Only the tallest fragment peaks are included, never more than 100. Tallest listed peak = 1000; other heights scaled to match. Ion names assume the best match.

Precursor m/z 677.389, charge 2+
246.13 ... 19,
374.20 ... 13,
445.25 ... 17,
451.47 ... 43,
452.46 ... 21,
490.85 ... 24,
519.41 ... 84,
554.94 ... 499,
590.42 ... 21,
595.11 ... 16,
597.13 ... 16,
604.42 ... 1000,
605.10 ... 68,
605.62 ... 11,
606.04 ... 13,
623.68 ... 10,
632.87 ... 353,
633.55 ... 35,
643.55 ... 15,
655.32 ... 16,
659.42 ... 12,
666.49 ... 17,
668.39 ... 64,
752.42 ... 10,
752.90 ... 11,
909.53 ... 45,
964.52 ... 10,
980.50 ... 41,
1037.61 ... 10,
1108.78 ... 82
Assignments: y3 246.13, y5 374.20, b6 909.53, b7 980.50, b8 1037.61, b9 1108.78, p-18(2+) 668.39
Ranked matches:
  [TMTpro]-FTLGSVAGAVGA (fairly confident, 90%)
Monoisotopic mass: 1352.7625 Da | Matched intensity: 11% | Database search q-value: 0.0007 | Protein match: Electrogenic aspartate/glutamate antiporter SLC25A12, mitochondrial (Slc25a12, Q8BH59) | Residues: 330-341 | Organism: Mus musculus | Neutral mass: 1352.763 Da

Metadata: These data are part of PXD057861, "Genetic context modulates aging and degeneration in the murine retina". The sample was taken from Mus musculus. The sample: material: retina; mixed conditions: nine mouse strains at 4, 12 and 18 months, both sexes, plus pooled carrier channel. The digesting enzyme was trypsin. Instrument: Orbitrap Eclipse; fragmentation: CID. Fragment m/z values are accurate only to about 0.5.